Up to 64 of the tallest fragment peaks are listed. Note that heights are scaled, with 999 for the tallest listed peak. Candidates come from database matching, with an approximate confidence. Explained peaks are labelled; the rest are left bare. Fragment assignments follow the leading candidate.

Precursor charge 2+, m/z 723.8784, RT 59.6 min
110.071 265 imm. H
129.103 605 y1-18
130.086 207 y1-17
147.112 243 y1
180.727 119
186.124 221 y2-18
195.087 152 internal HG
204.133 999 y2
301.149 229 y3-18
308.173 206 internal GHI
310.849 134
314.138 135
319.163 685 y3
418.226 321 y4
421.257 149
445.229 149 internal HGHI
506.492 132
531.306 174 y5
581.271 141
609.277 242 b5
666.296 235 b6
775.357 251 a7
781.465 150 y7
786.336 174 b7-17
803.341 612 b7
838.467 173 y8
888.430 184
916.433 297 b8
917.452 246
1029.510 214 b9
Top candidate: [-17.0265]-QFVNHGHILVDGK
Estimated confidence: almost certain, 99%
Formula: C66H99N19O18 | Calculated monoisotopic mass: 1445.7415 Da | Precursor error: +0.5 ppm | Share of listed intensity explained: 85% | Bonds covered: 8 of 12 | Organism: Streptococcus pneumoniae | Precursor neutral mass: 1445.742 Da

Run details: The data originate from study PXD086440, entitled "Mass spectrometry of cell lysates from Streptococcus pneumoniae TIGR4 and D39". Species in the dataset: Streptococcus pneumoniae TIGR4 and Streptococcus pneumoniae D39. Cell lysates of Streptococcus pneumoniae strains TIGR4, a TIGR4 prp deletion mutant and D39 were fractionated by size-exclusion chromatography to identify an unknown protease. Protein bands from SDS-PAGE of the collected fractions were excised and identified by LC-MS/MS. Proteins were cut into peptides with trypsin. Note that the data were acquired on Q Exactive HF with HCD fragmentation.